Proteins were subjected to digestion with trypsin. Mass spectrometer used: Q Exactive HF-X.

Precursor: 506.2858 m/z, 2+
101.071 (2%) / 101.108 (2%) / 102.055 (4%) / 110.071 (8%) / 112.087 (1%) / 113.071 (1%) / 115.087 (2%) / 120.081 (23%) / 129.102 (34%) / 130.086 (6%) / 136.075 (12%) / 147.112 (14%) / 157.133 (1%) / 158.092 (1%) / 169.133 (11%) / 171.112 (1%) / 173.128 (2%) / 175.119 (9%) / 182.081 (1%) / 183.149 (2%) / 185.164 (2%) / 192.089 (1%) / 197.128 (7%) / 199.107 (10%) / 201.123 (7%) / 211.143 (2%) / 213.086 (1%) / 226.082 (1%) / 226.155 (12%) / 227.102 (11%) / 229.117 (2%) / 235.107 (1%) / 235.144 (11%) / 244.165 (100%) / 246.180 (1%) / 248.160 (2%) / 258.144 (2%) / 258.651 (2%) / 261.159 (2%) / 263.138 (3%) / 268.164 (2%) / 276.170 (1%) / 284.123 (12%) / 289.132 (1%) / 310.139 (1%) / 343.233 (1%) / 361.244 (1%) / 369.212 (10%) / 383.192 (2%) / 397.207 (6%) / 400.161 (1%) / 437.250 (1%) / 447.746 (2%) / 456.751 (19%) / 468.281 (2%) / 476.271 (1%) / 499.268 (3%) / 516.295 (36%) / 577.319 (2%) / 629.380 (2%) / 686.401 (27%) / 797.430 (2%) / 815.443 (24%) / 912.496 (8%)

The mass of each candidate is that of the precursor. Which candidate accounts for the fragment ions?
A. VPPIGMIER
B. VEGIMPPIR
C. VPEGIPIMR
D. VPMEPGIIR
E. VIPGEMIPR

C. How many b and y ions does each candidate match? 5 for A, 4 for B, 10 for C, 5 for D and 5 for E.

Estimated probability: 99%
Peak identities:
y4: 516.295
y6: 686.401
y7: 815.443
y8^2+: 456.751
internal PEG: 284.123
a2: 169.133
y1: 175.119
y8: 912.496
b2: 197.128
internal PEGI: 397.207
imm E: 102.055
y4-NH3: 499.268
y8-H2O^2+: 447.746
y4^2+: 258.651
y5: 629.380
y7-H2O: 797.430
internal GIP: 268.164
b4: 383.192
imm R-NH3: 112.087
y1-NH3: 158.092
y2-NH3: 289.132